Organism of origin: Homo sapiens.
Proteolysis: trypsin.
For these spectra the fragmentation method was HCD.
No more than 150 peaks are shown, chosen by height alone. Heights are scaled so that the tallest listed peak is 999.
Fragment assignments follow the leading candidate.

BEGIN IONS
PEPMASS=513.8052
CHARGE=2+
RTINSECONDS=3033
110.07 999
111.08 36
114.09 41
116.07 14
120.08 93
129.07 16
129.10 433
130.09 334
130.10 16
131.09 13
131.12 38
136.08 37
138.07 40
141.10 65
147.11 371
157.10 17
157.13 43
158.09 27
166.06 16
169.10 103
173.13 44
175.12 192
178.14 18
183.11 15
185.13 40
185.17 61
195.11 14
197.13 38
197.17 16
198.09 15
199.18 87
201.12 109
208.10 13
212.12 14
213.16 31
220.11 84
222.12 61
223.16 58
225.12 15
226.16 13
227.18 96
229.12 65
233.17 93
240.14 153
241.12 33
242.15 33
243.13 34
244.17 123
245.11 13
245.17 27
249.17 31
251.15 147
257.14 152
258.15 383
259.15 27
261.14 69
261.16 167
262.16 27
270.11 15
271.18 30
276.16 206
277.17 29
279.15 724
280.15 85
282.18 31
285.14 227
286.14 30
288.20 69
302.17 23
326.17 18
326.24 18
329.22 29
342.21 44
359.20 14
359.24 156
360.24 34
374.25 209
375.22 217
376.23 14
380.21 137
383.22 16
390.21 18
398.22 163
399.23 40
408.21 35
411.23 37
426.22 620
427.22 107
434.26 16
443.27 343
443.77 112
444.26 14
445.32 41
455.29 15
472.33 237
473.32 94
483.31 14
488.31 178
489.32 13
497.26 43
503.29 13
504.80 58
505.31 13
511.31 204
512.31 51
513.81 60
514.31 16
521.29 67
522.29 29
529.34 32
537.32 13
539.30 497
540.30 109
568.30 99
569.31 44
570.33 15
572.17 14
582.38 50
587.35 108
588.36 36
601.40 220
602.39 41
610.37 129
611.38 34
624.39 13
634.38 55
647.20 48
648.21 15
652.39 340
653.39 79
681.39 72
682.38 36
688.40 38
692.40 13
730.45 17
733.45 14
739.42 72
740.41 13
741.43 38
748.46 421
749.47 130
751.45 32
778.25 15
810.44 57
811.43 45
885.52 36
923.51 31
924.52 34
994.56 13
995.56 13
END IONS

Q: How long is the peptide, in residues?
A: 8 residues in total.

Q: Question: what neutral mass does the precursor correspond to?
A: Mass (neutral) 1025.596 Da, computed as (m/z − 1.00728) × 2.

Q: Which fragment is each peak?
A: 147.11 y1 +K, 276.16 y2 +E, 375.22 y3 +V, 488.31 y4 +L, 601.40 y5 +I, 748.46 y6 +F, 885.52 y7 +H, 443.27 y7^2, 279.15 b2 +(ac)-VH, 426.22 b3 +F, 539.30 b4 +I, 652.39 b5 +L, 751.45 b6 +V, 129.10 y1-H2O, 130.09 y1-NH3, 258.15 y2-H2O, 730.45 y6-H2O, 434.26 y7-H2O^2, 261.14 b2-H2O, 408.21 b3-H2O, 521.29 b4-H2O, 634.38 b5-H2O, 733.45 b6-H2O, 114.09 a1, 251.15 a2, 398.22 a3, 511.31 a4, 624.39 a5, 504.80 precursor-H2O^2, 513.81 precursor^2, 185.17 internal-LV-CO, 199.18 internal-IL-CO, 201.12 internal-VE-CO, 213.16 internal-LV, 227.18 internal-IL, 229.12 internal-VE, 233.17 internal-FI-CO, 257.14 internal-HF-CO, 261.16 internal-FI, 285.14 internal-HF, 326.24 internal-ILV, 342.21 internal-LVE, 374.25 internal-FIL, 110.07 imm H, 120.08 imm F, 111.08 imm H iso1, 131.09 y1-NH3 iso1, 259.15 y2-H2O iso1, 262.16 internal-FI iso1, 280.15 b2 iso1, 286.14 internal-HF iso1, 376.23 y3 iso1, 427.22 b3 iso1, 443.77 y7^2 iso1, 489.32 y4 iso1, 505.31 precursor-H2O^2 iso1, 512.31 a4 iso1, 514.31 precursor^2 iso1, 522.29 b4-H2O iso1, 540.30 b4 iso1, 653.39 b5 iso1, 749.47 y6 iso1

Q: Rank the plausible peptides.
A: (ac)-VHFILVEK, probability 99%

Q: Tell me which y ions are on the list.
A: y1, y2, y3, y4, y5, y6 and y7.

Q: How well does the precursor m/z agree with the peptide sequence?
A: Taking 513.8028 as the calculated m/z, the error equals +4.7 ppm.

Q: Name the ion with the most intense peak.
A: The signal at m/z 110.07 is annotated imm H: the immonium ion of histidine.

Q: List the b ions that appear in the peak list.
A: b2, b3, b4, b5 and b6.